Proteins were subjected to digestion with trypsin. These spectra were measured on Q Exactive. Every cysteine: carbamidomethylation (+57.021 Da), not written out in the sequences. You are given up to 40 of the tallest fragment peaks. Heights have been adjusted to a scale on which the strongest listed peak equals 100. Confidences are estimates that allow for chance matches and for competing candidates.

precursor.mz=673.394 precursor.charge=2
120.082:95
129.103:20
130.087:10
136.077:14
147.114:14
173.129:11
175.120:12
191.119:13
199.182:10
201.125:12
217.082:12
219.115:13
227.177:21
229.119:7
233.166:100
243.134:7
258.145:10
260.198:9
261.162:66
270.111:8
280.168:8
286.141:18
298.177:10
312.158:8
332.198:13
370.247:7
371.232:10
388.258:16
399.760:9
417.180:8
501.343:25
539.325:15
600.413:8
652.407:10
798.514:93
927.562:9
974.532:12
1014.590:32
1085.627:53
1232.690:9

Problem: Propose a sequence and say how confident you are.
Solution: IFASEPTVLQLK
ID confidence: 99%
Runners-up: none

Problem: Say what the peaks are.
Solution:
F immonium	120.08
y1-H2O	129.10
y1-NH3	130.09
y1	147.11
int(TV-CO)	173.13
int(FA-CO)	191.12
int(TV)	201.13
int(SE)	217.08
int(FA)	219.12
a2	233.17
y2	260.20
b2	261.16
int(PTV-H2O)	280.17
int(PTV)	298.18
b3	332.20
y3-H2O	370.25
y3-NH3	371.23
y3	388.26
y7²⁺	399.76
y4	501.34
int(PTVLQ)	539.33
y5	600.41
int(PTVLQL)	652.41
y7	798.51
y8	927.56
y9	1014.59
y10	1085.63
y11	1232.69